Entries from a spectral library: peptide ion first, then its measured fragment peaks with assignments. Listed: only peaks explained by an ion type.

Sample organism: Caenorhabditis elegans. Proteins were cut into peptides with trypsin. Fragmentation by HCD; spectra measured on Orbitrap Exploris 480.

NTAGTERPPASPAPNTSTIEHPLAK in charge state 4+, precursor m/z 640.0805
m/z 129.102 I 292 [y1-H2O]
m/z 147.112 I 160 [y1]
m/z 188.102 I 859 [a2]
m/z 198.086 I 223 [b2-H2O]
m/z 199.070 I 129 [b2-NH3]
m/z 200.139 I 177 [y2-H2O]
m/z 201.123 I 118 [y2-NH3]
m/z 216.097 I 1000 [b2]
m/z 218.149 I 116 [y2]
m/z 269.123 I 192 [b3-H2O]
m/z 313.149 I 205 [internal PNT]
m/z 428.286 I 414 [y4]
m/z 454.763 I 106 [y8++]
m/z 532.756 I 108 [b11-H2O++]
m/z 533.256 I 112 [b11-NH3++]
m/z 565.351 I 190 [y5]
m/z 616.802 I 174 [b13-H2O++]
m/z 617.302 I 176 [b13-NH3++]
m/z 645.344 I 366 [y12-H2O++]
m/z 654.348 I 967 [y12++]
m/z 694.388 I 298 [y6]
m/z 738.395 I 137 [y14++]
m/z 807.474 I 321 [y7]
m/z 908.523 I 378 [y8]
m/z 995.548 I 438 [y9]
m/z 1064.513 I 149 [b11-H2O]
m/z 1065.503 I 116 [b21++]
m/z 1096.597 I 296 [y10]
m/z 1210.641 I 161 [y11]
m/z 1307.685 I 321 [y12]
Conf.: 99%

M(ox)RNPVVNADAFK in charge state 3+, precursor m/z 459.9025
m/z 120.080 I 116 [imm. F]
m/z 129.101 I 157 [y1-H2O]
m/z 130.085 I 48 [y1-NH3]
m/z 147.112 I 131 [y1]
m/z 158.091 I 17 [internal NA-CO]
m/z 169.133 I 101 [internal PV-CO]
m/z 183.112 I 22 [y3++]
m/z 186.087 I 37 [internal NA]
m/z 186.123 I 16 [internal VN-CO]
m/z 187.071 I 21 [internal AD]
m/z 197.128 I 24 [internal PV]
m/z 209.595 I 39 [b3++]
m/z 214.118 I 37 [internal VN]
m/z 249.609 I 22 [b4-NH3++]
m/z 258.120 I 50 [b4++]
m/z 301.113 I 46 [internal NAD]
m/z 307.656 I 37 [b5++]
m/z 354.187 I 51 [b3-CH4SO]
m/z 365.218 I 96 [y3]
m/z 400.184 I 25 [internal VNAD]
m/z 410.234 I 79 [internal NPVV]
m/z 418.184 I 1000 [b3]
m/z 480.241 I 60 [y4]
m/z 498.241 I 48 [b9-H2O++]
m/z 515.239 I 15 [b4]
m/z 550.310 I 28 [b5-CH4SO]
m/z 551.283 I 92 [y5]
m/z 586.311 I 37 [a5]
m/z 597.282 I 20 [b5-NH3]
m/z 614.305 I 204 [b5]
m/z 648.297 I 44 [y6-NH3]
m/z 665.321 I 263 [y6]
m/z 764.389 I 444 [y7]
Conf.: 99%

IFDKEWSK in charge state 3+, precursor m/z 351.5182
m/z 120.080 I 1000 [imm. F]
m/z 129.101 I 427 [y1-H2O]
m/z 130.086 I 134 [y1-NH3]
m/z 147.112 I 268 [y1]
m/z 233.164 I 42 [a2]
m/z 234.144 I 131 [y2]
m/z 235.107 I 106 [internal FD-CO]
m/z 244.131 I 45 [b4-NH3++]
m/z 263.100 I 31 [internal FD]
m/z 330.670 I 65 [y5-NH3++]
m/z 339.183 I 49 [y5++]
m/z 396.697 I 103 [y6++]
m/z 420.222 I 136 [y3]
m/z 461.227 I 65 [y7-H2O++]
m/z 470.229 I 328 [y7++]
m/z 520.235 I 42 [internal FDKE]
m/z 531.257 I 58 [y4-H2O]
m/z 549.268 I 179 [y4]
m/z 677.359 I 112 [y5]
m/z 792.384 I 144 [y6]
Conf.: 99%